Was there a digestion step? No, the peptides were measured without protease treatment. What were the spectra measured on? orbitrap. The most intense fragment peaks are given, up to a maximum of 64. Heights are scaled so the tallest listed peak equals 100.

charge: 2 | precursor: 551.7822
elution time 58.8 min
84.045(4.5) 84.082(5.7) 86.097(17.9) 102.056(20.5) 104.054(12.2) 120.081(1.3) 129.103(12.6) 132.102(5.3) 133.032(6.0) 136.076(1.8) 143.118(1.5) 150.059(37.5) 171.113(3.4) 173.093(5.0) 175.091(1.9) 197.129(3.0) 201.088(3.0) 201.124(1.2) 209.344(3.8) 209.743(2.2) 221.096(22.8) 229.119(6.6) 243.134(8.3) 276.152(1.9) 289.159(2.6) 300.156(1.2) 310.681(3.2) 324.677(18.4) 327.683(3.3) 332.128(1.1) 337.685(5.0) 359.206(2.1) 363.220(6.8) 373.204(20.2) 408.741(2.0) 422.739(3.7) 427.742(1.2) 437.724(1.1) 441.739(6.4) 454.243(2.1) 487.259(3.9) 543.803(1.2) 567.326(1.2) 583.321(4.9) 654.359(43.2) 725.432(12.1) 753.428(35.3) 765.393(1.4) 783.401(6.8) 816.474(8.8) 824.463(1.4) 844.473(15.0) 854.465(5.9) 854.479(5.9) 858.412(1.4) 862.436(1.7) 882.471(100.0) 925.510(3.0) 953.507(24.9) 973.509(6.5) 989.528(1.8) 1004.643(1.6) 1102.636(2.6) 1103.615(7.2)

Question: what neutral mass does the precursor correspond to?
1101.550 Da. Working: subtract the proton mass 1.00728 from the m/z, then multiply by 2.

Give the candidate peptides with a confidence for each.
1. SPRELAVEAM, probability 0.99

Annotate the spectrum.
84.05 -> imm E-H2O; 86.10 -> imm L/I; 102.06 -> imm E; 104.05 -> imm M; 143.12 -> int. AV-CO; 150.06 -> y_1; 171.11 -> int. AV; 173.09 -> int. EA-CO; 201.09 -> int. EA; 201.12 -> int. VE-CO; 221.10 -> y_2; 229.12 -> int. VE; 243.13 -> int. EL; 300.16 -> int. AVE; 327.68 -> b_6++; 332.13 -> y_3-H2O; 441.74 -> b_8++; 567.33 -> int. PRELA; 583.32 -> b_5; 654.36 -> b_6; 725.43 -> a_7; 753.43 -> b_7; 854.48 -> a_8; 882.47 -> b_8; 925.51 -> a_9; 953.51 -> b_9

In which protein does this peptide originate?
Filamin-binding LIM protein 1 (FBLIM1, Q8WUP2), residues 191 to 200.

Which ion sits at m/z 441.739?
The ion at m/z 441.739 is b_8++, corresponding to the first 8 residues (SPRELAVE), charge 2+.